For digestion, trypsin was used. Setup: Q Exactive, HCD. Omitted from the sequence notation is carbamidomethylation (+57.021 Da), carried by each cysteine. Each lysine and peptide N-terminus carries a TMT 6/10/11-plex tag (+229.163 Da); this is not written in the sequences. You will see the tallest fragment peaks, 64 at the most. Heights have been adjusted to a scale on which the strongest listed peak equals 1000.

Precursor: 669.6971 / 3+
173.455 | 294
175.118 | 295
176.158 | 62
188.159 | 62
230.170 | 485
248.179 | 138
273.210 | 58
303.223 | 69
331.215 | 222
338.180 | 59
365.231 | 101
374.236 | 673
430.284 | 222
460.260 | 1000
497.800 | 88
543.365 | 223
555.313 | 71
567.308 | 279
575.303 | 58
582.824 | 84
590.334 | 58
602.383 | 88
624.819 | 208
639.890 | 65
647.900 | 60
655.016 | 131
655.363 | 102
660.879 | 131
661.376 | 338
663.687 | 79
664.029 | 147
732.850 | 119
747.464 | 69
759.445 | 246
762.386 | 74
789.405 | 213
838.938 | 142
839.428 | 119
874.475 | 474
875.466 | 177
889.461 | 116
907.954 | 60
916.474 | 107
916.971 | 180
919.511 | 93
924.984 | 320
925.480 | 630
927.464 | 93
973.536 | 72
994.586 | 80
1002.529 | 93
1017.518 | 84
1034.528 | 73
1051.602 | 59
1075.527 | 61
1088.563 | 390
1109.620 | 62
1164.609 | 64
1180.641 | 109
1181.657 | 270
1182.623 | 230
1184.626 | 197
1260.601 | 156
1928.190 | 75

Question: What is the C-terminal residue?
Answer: Arginine, i.e. R.

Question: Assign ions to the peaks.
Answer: 175.118 [y1 +R], 747.464 [y4 +QSK], 374.236 [y4^2+], 919.511 [y6 +GD], 460.260 [y6^2+], 1034.528 [y7 +D], 567.308 [y8^2+ +V], 624.819 [y9^2+ +D], 732.850 [y11^2+ +TD], 789.405 [y12^2+ +L], 838.938 [y13^2+ +V], 331.215 [b1 +T], 430.284 [b2 +V], 543.365 [b3 +L], 759.445 [b5 +TD], 874.475 [b6 +D], 973.536 [b7 +V], 1088.563 [b8 +D], 1260.601 [b10 +GD], 916.971 [b13^2+ +QSK], 602.383 [y3-NH3], 365.231 [y4-H2O^2+], 1017.518 [y7-NH3], 303.223 [a1], 663.687 [parent-H2O^3+], 664.029 [parent-NH3^3+], 230.170 [tag ion]

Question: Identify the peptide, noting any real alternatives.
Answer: TVLTDDVDGDQSKR (99%)

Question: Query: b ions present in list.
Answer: b1, b2, b3, b5, b6, b7, b8, b10 and b13.

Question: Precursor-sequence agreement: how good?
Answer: We calculate m/z 669.6968, so the error is +0.4 ppm.

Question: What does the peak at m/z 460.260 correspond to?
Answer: m/z 460.260 corresponds to y6^2+, i.e. the last 6 residues (GDQSKR), charge 2+.